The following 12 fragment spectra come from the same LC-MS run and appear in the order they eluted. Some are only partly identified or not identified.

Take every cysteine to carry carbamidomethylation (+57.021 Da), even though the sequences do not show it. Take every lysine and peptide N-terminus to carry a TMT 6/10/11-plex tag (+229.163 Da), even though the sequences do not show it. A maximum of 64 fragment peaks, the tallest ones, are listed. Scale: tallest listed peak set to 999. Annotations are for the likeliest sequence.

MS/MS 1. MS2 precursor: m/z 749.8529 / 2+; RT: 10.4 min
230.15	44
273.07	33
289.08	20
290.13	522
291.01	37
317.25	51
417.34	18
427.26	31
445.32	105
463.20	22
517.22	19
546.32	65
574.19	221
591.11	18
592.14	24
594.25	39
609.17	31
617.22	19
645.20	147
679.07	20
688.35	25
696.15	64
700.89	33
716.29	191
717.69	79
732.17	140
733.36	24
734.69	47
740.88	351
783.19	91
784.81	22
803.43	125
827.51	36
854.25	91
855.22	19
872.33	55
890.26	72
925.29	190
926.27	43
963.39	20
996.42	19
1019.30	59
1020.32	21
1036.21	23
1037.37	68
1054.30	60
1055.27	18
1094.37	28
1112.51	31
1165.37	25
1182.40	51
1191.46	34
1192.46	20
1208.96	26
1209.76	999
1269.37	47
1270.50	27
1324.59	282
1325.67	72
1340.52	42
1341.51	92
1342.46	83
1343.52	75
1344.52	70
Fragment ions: 273.07 (y2-NH3) | 289.08 (a1) | 290.13 (y2) | 427.26 (b2-H2O) | 445.32 (b2) | 463.20 (y9++) | 546.32 (a3) | 574.19 (b3) | 591.11 (y5-H2O) | 592.14 (y5-NH3) | 609.17 (y5) | 617.22 (a4) | 645.20 (b4) | 688.35 (a5) | 696.15 (y6) | 716.29 (b5) | 740.88 (prec-H2O++) | 783.19 (y7) | 803.43 (b6) | 854.25 (y8) | 855.22 (y8 M+1) | 872.33 (b7-H2O) | 890.26 (b7) | 925.29 (y9) | 926.27 (y9 M+1) | 1019.30 (b8-H2O) | 1037.37 (b8) | 1054.30 (y10) | 1055.27 (y10 M+1) | 1094.37 (b9) | 1165.37 (y11-NH3) | 1182.40 (y11) | 1191.46 (b10-H2O) | 1324.59 (b11) | 1325.67 (b11 M+1)
Rank 1: SQEAASSFGDDR
ID confidence: near certain, 99%
Calculated mass: 1497.6899 Da; Precursor mass error: +0.9 ppm; Bonds covered: 11 of 11; Protein: Propionyl-CoA carboxylase alpha chain, mitochondrial (PCCA, P05165); Residues the ladder does not order: none

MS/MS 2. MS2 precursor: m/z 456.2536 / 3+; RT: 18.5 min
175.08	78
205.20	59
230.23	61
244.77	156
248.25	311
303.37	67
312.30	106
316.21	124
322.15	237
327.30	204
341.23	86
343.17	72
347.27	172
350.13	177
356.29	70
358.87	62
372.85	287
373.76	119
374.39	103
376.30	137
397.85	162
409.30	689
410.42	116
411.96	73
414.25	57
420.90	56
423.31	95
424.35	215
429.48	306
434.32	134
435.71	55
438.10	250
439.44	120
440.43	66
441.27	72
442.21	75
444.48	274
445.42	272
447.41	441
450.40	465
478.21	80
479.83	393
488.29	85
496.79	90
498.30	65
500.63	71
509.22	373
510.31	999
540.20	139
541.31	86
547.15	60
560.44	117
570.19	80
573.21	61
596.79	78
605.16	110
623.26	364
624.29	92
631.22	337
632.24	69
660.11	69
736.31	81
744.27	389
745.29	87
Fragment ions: 175.08 (y1) | 205.20 (y3++) | 312.30 (y5++) | 372.85 (b5++) | 409.30 (y3) | 410.42 (y3 M+1) | 429.48 (b6++) | 450.40 (prec-H2O+++) | 479.83 (b7++) | 510.31 (y4) | 596.79 (b9++) | 623.26 (y5) | 624.29 (y5 M+1) | 631.22 (b4) | 632.24 (b4 M+1) | 736.31 (y6) | 744.27 (b5) | 745.29 (b5 M+1)
Rank 1: SGPCILTPHR
ID confidence: near certain, 99%
Calculated mass: 1365.7390 Da; Precursor mass error: -0.0 ppm; Bonds covered: 5 of 9; Protein: 2-aminoethanethiol dioxygenase (ADO, Q96SZ5); Residues the ladder does not order: S1-C4, P8-H9

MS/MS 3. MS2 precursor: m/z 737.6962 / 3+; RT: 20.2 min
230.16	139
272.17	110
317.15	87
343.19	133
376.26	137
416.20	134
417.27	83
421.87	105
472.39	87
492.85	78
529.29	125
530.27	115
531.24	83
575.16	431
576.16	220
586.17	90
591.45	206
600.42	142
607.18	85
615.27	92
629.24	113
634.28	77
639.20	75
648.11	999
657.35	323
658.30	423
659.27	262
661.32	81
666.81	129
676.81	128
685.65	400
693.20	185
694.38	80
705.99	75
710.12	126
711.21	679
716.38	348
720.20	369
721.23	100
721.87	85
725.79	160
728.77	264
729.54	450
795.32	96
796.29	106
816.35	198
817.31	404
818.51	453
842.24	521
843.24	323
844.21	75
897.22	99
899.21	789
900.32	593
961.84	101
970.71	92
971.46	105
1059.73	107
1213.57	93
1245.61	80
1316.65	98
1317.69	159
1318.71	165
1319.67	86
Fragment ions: 272.17 (y2) | 317.15 (a1) | 343.19 (y3) | 421.87 (y8++) | 472.39 (y4) | 492.85 (b8++) | 575.16 (b3) | 576.16 (b3 M+1) | 586.17 (y12++) | 591.45 (b11-H2O++) | 600.42 (b11++) | 658.30 (y6) | 685.65 (b13++) | 693.20 (y15++) | 711.21 (b5-H2O) | 818.51 (y18++) | 842.24 (y8) | 843.24 (y8 M+1) | 897.22 (b7) | 899.21 (y9) | 970.71 (b19++)
Rank 1: DTEPGPASGGTLGPSGEEAPR
ID confidence: near certain, 99%
Calculated mass: 2210.0654 Da; Precursor mass error: +0.6 ppm; Bonds covered: 12 of 20; Protein: Protein MTSS 2 (MTSS2, Q765P7); Residues the ladder does not order: D1-E3, P4-P6, G10-T11, P14-S15, G16-E17, P20-R21

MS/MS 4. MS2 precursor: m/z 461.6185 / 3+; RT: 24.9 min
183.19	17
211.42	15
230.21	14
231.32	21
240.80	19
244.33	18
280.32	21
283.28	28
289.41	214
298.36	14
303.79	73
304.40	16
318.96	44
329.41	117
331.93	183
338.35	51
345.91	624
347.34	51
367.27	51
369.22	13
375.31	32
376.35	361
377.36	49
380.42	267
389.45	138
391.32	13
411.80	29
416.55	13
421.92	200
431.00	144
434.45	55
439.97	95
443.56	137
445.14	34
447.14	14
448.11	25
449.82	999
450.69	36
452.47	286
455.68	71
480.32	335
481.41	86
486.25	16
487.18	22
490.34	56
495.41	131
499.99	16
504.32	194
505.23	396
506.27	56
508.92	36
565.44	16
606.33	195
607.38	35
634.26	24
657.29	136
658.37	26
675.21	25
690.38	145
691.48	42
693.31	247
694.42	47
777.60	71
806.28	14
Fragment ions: 289.41 (b3++) | 345.91 (b4++) | 347.34 (y4++) | 367.27 (b1) | 376.35 (y1) | 377.36 (y1 M+1) | 380.42 (b5-H2O++) | 389.45 (b5++) | 431.00 (b6-H2O++) | 439.97 (b6++) | 452.47 (y6++) | 480.32 (b2) | 481.41 (b2 M+1) | 487.18 (y2-H2O) | 495.41 (b7-H2O++) | 504.32 (b7++) | 505.23 (y2) | 506.27 (y2 M+1) | 508.92 (y7++) | 606.33 (y3) | 607.38 (y3 M+1) | 690.38 (b4) | 691.48 (b4 M+1) | 693.31 (y4) | 694.42 (y4 M+1) | 777.60 (b5)
Rank 1: HLPLSTEK
ID confidence: near certain, 99%
Calculated mass: 1381.8335 Da; Precursor mass error: +0.1 ppm; Bonds covered: 7 of 7; Protein: Band 4.1-like protein 3 (EPB41L3, Q9Y2J2); Residues the ladder does not order: none

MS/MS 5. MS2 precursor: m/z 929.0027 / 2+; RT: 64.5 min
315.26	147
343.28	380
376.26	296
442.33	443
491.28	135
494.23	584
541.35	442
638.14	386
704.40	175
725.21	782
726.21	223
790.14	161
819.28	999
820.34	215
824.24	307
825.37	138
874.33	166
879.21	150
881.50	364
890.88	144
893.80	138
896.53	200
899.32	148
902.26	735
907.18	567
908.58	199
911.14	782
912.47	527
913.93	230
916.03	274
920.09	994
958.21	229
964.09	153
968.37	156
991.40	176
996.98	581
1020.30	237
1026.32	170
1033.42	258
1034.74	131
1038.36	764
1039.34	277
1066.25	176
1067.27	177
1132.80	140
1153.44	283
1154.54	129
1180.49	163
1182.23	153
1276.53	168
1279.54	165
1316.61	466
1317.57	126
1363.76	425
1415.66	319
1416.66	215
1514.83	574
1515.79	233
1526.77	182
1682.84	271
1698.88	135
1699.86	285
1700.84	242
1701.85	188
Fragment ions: 315.26 (a1) | 343.28 (b1) | 376.26 (y3-NH3) | 442.33 (b2) | 494.23 (y4) | 541.35 (b3) | 704.40 (b4) | 819.28 (b5) | 820.34 (b5 M+1) | 824.24 (y7) | 825.37 (y7 M+1) | 920.09 (prec-H2O++) | 1033.42 (b7) | 1038.36 (y9) | 1039.34 (y9 M+1) | 1153.44 (y10) | 1154.54 (y10 M+1) | 1316.61 (y11) | 1317.57 (y11 M+1) | 1363.76 (b10) | 1415.66 (y12) | 1416.66 (y12 M+1) | 1514.83 (y13) | 1515.79 (y13 M+1) | 1682.84 (b13)
Rank 1: IVVYDITNTDTFAR
ID confidence: near certain, 99%
Calculated mass: 1855.9883 Da; Precursor mass error: +1.4 ppm; Bonds covered: 8 of 13; Protein: Ras-related protein Rab-5C (RAB5C, P51148); Residues the ladder does not order: I6-T7, N8-D10, T11-A13

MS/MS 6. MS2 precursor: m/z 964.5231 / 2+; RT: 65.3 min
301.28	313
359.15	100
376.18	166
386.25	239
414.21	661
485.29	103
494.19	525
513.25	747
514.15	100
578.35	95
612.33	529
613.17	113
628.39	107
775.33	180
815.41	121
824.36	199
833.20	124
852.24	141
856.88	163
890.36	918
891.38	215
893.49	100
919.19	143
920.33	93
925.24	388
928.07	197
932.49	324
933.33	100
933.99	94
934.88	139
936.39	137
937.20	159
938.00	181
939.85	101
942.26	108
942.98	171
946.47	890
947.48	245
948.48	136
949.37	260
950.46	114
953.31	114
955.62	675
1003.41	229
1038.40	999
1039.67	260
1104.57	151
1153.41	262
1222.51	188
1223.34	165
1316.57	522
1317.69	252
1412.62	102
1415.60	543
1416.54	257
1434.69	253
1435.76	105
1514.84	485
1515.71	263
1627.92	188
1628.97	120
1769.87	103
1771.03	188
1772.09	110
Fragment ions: 301.28 (b1) | 376.18 (y3-NH3) | 386.25 (a2) | 414.21 (b2) | 485.29 (a3) | 494.19 (y4) | 513.25 (b3) | 514.15 (b3 M+1) | 612.33 (b4) | 613.17 (b4 M+1) | 775.33 (b5) | 824.36 (y7) | 890.36 (b6) | 891.38 (b6 M+1) | 925.24 (y8) | 955.62 (prec-H2O++) | 1003.41 (b7) | 1038.40 (y9) | 1104.57 (b8) | 1153.41 (y10) | 1316.57 (y11) | 1317.69 (y11 M+1) | 1415.60 (y12) | 1416.54 (y12 M+1) | 1434.69 (b11) | 1435.76 (b11 M+1) | 1514.84 (y13) | 1515.71 (y13 M+1)
Rank 1: AIVVYDITNTDTFAR
ID confidence: near certain, 99%
Calculated mass: 1927.0254 Da; Precursor mass error: +3.2 ppm; Bonds covered: 9 of 14; Protein: Ras-related protein Rab-5C (RAB5C, P51148); Residues the ladder does not order: N9-D11, T12-R15

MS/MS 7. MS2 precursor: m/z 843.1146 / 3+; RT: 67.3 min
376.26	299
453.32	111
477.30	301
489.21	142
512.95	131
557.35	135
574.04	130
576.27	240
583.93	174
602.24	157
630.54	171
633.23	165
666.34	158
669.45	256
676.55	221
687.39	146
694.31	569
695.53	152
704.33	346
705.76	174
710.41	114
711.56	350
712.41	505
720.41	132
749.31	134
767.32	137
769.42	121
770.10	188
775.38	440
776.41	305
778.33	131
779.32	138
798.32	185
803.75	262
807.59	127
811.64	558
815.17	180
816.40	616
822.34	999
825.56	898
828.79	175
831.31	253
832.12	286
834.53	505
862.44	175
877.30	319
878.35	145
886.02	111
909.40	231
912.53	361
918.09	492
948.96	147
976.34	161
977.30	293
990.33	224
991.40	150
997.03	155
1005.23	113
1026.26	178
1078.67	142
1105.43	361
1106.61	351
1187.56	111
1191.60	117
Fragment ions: 376.26 (y1) | 477.30 (y2) | 576.27 (y3) | 630.54 (y9++) | 704.33 (y4) | 711.56 (y10++) | 769.42 (y11++) | 775.38 (y5) | 778.33 (b5) | 877.30 (b6) | 878.35 (b6 M+1) | 912.53 (y6 or b14++) | 976.34 (b15++) | 990.33 (b7) | 991.40 (b7 M+1) | 1105.43 (b8)
Rank 1: SDMNTVLN(deam)YIFSHAQVTK
ID confidence: toss-up, 50%
Next best: SDMN(deam)TVLNYIFSHAQVTK (toss-up, 40%)
Protein: Acetyl-CoA carboxylase 1 (ACACA, Q13085)

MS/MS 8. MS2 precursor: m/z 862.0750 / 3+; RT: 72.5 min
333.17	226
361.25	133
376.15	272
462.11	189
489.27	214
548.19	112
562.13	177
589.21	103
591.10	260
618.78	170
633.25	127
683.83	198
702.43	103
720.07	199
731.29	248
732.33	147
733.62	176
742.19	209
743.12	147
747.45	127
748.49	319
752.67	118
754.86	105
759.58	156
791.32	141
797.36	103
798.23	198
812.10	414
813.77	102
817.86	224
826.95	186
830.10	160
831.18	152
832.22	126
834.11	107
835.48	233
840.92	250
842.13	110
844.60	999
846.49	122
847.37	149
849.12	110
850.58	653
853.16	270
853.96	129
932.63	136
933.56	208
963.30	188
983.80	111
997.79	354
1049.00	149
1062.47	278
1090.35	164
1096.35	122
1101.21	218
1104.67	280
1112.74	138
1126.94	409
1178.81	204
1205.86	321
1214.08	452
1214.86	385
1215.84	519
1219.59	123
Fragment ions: nothing assigned
Rank 1: unidentified

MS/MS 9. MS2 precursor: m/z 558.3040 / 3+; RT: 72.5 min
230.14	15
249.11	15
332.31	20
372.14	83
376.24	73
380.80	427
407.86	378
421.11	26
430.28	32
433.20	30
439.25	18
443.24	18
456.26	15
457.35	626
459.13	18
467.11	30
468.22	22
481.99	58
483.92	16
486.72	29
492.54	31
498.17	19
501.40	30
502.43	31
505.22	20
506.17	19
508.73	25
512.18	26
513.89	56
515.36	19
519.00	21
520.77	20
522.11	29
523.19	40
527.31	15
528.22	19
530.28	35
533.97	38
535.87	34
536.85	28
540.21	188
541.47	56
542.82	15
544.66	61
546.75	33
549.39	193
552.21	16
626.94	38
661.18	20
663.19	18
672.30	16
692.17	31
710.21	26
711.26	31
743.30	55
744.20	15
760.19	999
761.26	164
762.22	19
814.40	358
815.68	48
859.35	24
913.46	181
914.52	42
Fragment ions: 380.80 (y6++) | 407.86 (b6++) | 421.11 (y3) | 430.28 (y7++) | 457.35 (b7++) | 501.40 (y9++) | 626.94 (b10++) | 743.30 (b5) | 744.20 (b5 M+1) | 760.19 (y6) | 761.26 (y6 M+1) | 814.40 (b6) | 859.35 (y7) | 913.46 (b7) | 914.52 (b7 M+1)
Rank 1: PTLMAAVPEIMDR
ID confidence: near certain, 99%
Calculated mass: 1671.8891 Da; Precursor mass error: +0.6 ppm; Bonds covered: 5 of 12; Residues the ladder does not order: P1-M4, P8-I10, M11-R13

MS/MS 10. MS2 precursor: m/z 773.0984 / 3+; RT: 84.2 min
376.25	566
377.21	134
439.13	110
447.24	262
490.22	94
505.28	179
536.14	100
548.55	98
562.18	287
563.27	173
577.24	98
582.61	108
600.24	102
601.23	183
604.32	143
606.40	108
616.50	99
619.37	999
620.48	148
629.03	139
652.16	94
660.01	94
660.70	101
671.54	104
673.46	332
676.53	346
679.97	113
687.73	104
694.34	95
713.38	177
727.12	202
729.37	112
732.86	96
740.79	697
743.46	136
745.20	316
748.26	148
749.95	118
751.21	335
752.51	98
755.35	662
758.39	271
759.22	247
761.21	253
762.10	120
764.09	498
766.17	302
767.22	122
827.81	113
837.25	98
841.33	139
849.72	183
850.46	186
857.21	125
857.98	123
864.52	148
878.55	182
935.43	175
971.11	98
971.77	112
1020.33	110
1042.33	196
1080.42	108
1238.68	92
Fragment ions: 376.25 (y1) | 377.21 (y1 M+1) | 447.24 (y2) | 562.18 (y3) | 600.24 (b3) | 619.37 (y4) | 620.48 (y4 M+1) | 676.53 (b10++) | 713.38 (b4) | 740.79 (b11++) | 766.17 (y5) | 767.22 (y5 M+1) | 837.25 (y6) | 878.55 (b14++) | 1042.33 (b7) | 1238.68 (b9)
Rank 1: EQLLQSNPVLEAFGN(deam)AK
ID confidence: near certain, 98%
Calculated mass: 2316.2731 Da; Precursor mass error: +0.1 ppm; Bonds covered: 11 of 16; Residues the ladder does not order: E1-L3, Q5-N7, P8-V9

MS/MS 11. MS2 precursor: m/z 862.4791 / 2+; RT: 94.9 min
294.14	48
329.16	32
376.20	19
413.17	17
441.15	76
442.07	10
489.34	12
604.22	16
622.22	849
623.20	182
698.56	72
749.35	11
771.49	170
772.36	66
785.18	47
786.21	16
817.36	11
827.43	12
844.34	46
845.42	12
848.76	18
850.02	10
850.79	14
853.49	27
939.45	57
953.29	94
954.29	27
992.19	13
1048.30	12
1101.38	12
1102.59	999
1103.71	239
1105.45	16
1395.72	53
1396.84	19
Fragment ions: 329.16 (y2) | 622.22 (y5) | 623.20 (y5 M+1) | 771.49 (b5) | 772.36 (b5 M+1) | 785.18 (y6) | 786.21 (y6 M+1) | 853.49 (prec-H2O++) | 939.45 (b7) | 953.29 (y8) | 954.29 (y8 M+1) | 1102.59 (b8) | 1103.71 (b8 M+1) | 1395.72 (b11) | 1396.84 (b11 M+1)
Rank 1: IVSLEPAYPPVFY
ID confidence: very likely, 90%
Calculated mass: 1722.9436 Da; Precursor mass error: +0.1 ppm; Bonds covered: 4 of 12; Protein: Desmoglein-2 (DSG2, Q14126); Residues the ladder does not order: I1-E5, P6-A7, P9-V11, F12-Y13

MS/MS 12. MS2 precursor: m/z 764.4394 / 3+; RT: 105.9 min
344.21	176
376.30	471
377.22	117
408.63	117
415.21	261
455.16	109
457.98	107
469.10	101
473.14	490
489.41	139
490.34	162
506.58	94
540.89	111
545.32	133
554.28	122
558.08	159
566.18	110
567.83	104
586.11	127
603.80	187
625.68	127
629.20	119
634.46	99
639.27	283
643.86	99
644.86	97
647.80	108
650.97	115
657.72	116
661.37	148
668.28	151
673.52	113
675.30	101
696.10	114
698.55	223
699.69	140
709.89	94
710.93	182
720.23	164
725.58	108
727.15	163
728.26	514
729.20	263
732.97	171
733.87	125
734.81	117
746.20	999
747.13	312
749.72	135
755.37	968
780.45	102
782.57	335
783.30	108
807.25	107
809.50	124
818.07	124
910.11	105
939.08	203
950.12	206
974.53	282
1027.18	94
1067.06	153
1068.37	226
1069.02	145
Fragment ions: nothing assigned
Rank 1: unidentified

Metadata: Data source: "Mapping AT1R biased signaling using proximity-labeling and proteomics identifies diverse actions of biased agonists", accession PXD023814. The sample analysed here came from Homo sapiens. Doxycycline-induced AT1R-APEX cells, biotin-phenol/H2O2 labeling, TCA precipitation, streptavidin enrichment, LysC/trypsin on-bead digestion, SL-TMT labeling and pooling, Sep-Pak C18; Orbitrap Fusion / Fusion Lumos LC-MS/MS. Sample details: material: cells (streptavidin-enriched proximity-labeled proteins); genotype: doxycycline-inducible AT1R-APEX overexpression; extract: biotin-streptavidin enrichment; method: TMT multiplexed labeling, Orbitrap. Cleaved with trypsin. The data were collected using CID fragmentation. Low-resolution MS/MS; allow 0.5 m/z on fragment masses.